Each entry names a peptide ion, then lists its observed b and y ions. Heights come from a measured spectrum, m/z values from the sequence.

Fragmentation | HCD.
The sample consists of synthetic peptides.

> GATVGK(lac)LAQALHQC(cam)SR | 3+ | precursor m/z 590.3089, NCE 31
129.066=249 (b2); 175.119=999 (y1); 230.114=625 (b3); 329.182=97 (b4); 344.153=8 (y5²⁺); 385.724=30 (b8²⁺); 386.203=46 (b5); 400.695=3 (y6²⁺)
541.814=14 (b11²⁺); 687.299=4 (y5); 720.872=74 (y12²⁺); 770.407=37 (y13²⁺); 1070.516=6 (y9)

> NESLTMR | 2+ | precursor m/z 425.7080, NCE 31
175.119=303 (y1); 244.093=264 (b2); 260.649=15 (y4²⁺); 304.165=31 (y5²⁺); 306.159=141 (y2); 331.125=37 (b3); 368.687=8 (y6²⁺); 407.207=413 (y3)
444.209=190 (b4); 520.291=405 (y4); 607.323=999 (y5); 676.297=3 (b6); 736.366=180 (y6)

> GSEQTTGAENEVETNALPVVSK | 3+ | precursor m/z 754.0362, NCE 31
145.061=53 (b2); 147.113=500 (y1); 234.145=224 (y2); 333.213=201 (y3); 402.162=120 (b4); 432.282=12 (y4); 464.777=10 (y9²⁺); 529.334=999 (y5)
604.257=104 (b6); 642.419=212 (y6); 643.354=20 (y12²⁺); 661.279=88 (b7); 713.456=282 (y7); 732.316=40 (b8); 827.499=153 (y8); 861.358=71 (b9)
928.546=125 (y9); 975.401=42 (b10); 1057.589=287 (y10); 1104.444=105 (b11); 1156.657=81 (y11); 1618.683=13 (b16); 1656.844=9 (y16)

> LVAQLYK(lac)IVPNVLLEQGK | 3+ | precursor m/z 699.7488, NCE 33
147.113=21 (y1); 204.134=55 (y2); 213.160=143 (b2); 284.197=26 (b3); 332.193=101 (y3); 344.205=7 (y6²⁺); 412.255=86 (b4); 444.763=117 (b7²⁺)
461.235=158 (y4); 499.287=233 (y9²⁺); 525.340=126 (b5); 548.822=12 (y10²⁺); 574.320=269 (y5); 687.404=281 (y6); 688.403=235 (b6); 705.422=140 (y12²⁺)
786.472=163 (y7); 843.495=24 (y14²⁺); 888.519=299 (b7); 900.515=144 (y8); 997.568=999 (y9); 1001.603=120 (b8); 1096.636=65 (y10); 1100.671=33 (b9)
1209.720=34 (y11)

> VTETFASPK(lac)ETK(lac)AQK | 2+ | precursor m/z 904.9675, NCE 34
147.113=132 (y1); 201.123=196 (b2); 275.171=59 (y2); 330.166=74 (b3); 346.208=129 (y3); 431.214=78 (b4); 537.295=145 (y8²⁺); 546.325=194 (y4)
580.812=65 (y9²⁺); 647.372=267 (y5); 776.415=194 (y6); 1073.584=999 (y8); 1160.616=671 (y9); 1231.653=419 (y10); 1378.721=139 (y11); 1479.769=86 (y12)

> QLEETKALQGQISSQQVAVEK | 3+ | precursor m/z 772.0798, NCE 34
147.113=771 (y1); 242.150=75 (b2); 276.155=262 (y2); 371.193=79 (b3); 375.224=178 (y3); 500.235=82 (b4); 521.282=55 (b9²⁺); 670.364=159 (b12²⁺)
801.446=999 (y7); 1041.557=87 (b9); 1273.675=137 (y12)

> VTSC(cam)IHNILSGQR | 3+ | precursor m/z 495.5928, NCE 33
175.119=359 (y1); 201.123=377 (b2); 303.178=22 (y2); 360.199=149 (y3); 447.231=557 (y4); 462.754=540 (y8²⁺); 519.296=116 (y9²⁺); 560.315=652 (y5)
599.311=182 (y10²⁺); 642.828=493 (y11²⁺); 673.399=413 (y6); 693.351=469 (y12²⁺); 698.329=46 (b6); 787.442=999 (y7); 812.372=22 (b7); 924.501=790 (y8)
1037.585=183 (y9); 1197.616=45 (y10)

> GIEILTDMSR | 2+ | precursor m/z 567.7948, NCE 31
171.113=962 (b2); 175.119=123 (y1); 262.151=75 (y2); 300.155=718 (b3); 305.137=13 (y5²⁺); 361.679=26 (y6²⁺); 393.191=346 (y3); 413.239=184 (b4)
418.221=1 (y7²⁺); 508.218=262 (y4); 526.324=14 (b5); 539.284=2 (y9²⁺); 609.266=860 (y5); 627.371=1 (b6); 722.350=999 (y6); 742.398=4 (b7)
835.434=513 (y7); 873.439=9 (b8); 960.471=2 (b9); 964.477=436 (y8); 1077.561=1 (y9)

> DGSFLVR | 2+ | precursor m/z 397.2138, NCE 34
173.056=324 (b2); 175.119=563 (y1); 260.088=85 (b3); 267.674=32 (y4²⁺); 274.187=469 (y2); 387.271=999 (y3); 534.340=618 (y4); 621.372=332 (y5)
678.393=81 (y6)

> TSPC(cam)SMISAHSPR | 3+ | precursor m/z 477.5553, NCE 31
175.119=204 (y1); 189.087=999 (b2); 248.635=255 (y4²⁺); 272.172=183 (y2); 284.154=22 (y5²⁺); 286.140=245 (b3); 327.670=8 (y6²⁺); 359.204=498 (y3)
384.212=196 (y7²⁺); 449.732=65 (y8²⁺); 493.248=178 (y9²⁺); 496.263=219 (y4); 533.202=81 (b5); 567.300=215 (y5); 573.263=472 (y10²⁺); 621.790=306 (y11²⁺)
654.332=559 (y6); 767.416=245 (y7); 864.359=25 (b8); 898.456=71 (y8); 985.488=273 (y9); 1145.519=91 (y10)